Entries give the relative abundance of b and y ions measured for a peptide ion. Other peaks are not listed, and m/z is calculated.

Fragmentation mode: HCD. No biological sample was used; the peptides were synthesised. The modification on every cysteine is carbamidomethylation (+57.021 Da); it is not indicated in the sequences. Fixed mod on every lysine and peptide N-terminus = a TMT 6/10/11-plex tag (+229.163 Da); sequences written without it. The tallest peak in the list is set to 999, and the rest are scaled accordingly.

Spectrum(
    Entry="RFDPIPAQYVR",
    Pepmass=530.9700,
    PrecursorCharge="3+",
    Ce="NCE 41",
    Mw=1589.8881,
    moz=[175.119, 193.639, 267.173, 274.187, 324.687, 367.203, 373.213, 386.271, 429.755, 437.251, 513.800, 565.309, 577.830, 636.346, 648.367, 659.361, 733.399, 745.419, 943.536],
    rel=[150, 60, 20, 40, 999, 20, 70, 20, 30, 20, 20, 30, 30, 50, 40, 10, 160, 10, 150],
    annotation=["y1", "b1++", "b2++", "y2", "b3++", "y6++", "b4++", "b1", "b5++", "y3", "b7++", "y4", "b8++", "y5", "b3", "b9++", "y6", "b4", "y8"]
)

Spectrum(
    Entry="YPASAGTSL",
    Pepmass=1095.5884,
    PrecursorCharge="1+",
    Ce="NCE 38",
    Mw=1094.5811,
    moz=[219.134, 320.182, 393.234, 448.240, 490.286, 561.323, 648.355, 703.362, 719.393, 776.414, 877.462, 964.494],
    rel=[50, 10, 999, 10, 150, 210, 230, 80, 80, 80, 40, 20],
    annotation=["y2", "y3", "b1", "y5", "b2", "b3", "b4", "y8", "b5", "b6", "b7", "b8"]
)

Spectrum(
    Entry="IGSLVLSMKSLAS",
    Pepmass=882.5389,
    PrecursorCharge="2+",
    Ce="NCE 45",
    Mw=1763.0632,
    moz=[343.254, 400.276, 487.308, 600.392, 694.441, 699.460, 734.461, 737.957, 812.544, 865.501, 899.576, 952.534, 1030.617, 1065.618, 1164.686],
    rel=[450, 360, 999, 929, 60, 669, 100, 60, 290, 60, 190, 70, 30, 40, 20],
    annotation=["b1", "b2", "b3", "b4", "b9++", "b5", "y5", "b10++", "b6", "y6", "b7", "y7", "b8", "y8", "y9"]
)

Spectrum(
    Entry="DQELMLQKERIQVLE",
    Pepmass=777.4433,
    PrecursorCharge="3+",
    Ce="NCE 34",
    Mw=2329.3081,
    moz=[148.060, 261.145, 345.197, 473.256, 602.298, 715.382, 722.915, 742.954, 757.457, 787.437, 846.423, 865.016, 886.499, 959.507, 986.059, 993.566, 1035.593],
    rel=[300, 500, 999, 300, 799, 999, 500, 400, 400, 500, 699, 400, 300, 200, 500, 699, 300],
    annotation=["y1", "y2", "b1", "b2", "b3", "b4", "b8++", "y10++", "y6", "b9++", "b5", "y12++", "y7", "b6", "b12++", "y14++", "b13++"]
)

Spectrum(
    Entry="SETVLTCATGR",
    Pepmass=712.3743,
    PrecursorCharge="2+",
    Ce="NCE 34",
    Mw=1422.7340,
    moz=[175.119, 232.140, 317.202, 404.225, 446.245, 547.292, 564.256, 646.361, 665.304, 759.445, 778.388, 860.493, 877.456, 978.504, 1020.523, 1091.560, 1107.546, 1192.608, 1249.630],
    rel=[699, 150, 519, 150, 839, 440, 210, 999, 370, 939, 549, 549, 340, 649, 250, 310, 440, 140, 270],
    annotation=["y1", "y2", "b1", "y4", "b2", "b3", "y5", "b4", "y6", "b5", "y7", "b6", "y8", "y9", "b7", "b8", "y10", "b9", "b10"]
)

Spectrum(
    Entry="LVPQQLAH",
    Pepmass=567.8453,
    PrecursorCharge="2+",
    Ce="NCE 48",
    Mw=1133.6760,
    moz=[156.077, 227.114, 343.254, 442.323, 539.375, 667.434, 795.493],
    rel=[549, 100, 639, 999, 20, 160, 40],
    annotation=["y1", "y2", "b1", "b2", "b3", "b4", "b5"]
)

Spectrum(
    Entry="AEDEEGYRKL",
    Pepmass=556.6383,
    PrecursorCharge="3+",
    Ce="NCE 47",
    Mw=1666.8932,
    moz=[132.102, 301.207, 323.234, 430.250, 433.276, 489.360, 497.798, 545.277, 562.319, 590.278, 619.833, 674.319, 684.354, 803.362, 860.383, 865.546, 1023.447, 1179.548],
    rel=[40, 240, 30, 260, 240, 360, 110, 999, 120, 50, 30, 340, 40, 120, 150, 30, 30, 20],
    annotation=["y1", "b1", "y3++", "b2", "y5++", "y2", "y6++", "b3", "y7++", "b8++", "y8++", "b4", "y9++", "b5", "b6", "y5", "b7", "b8"]
)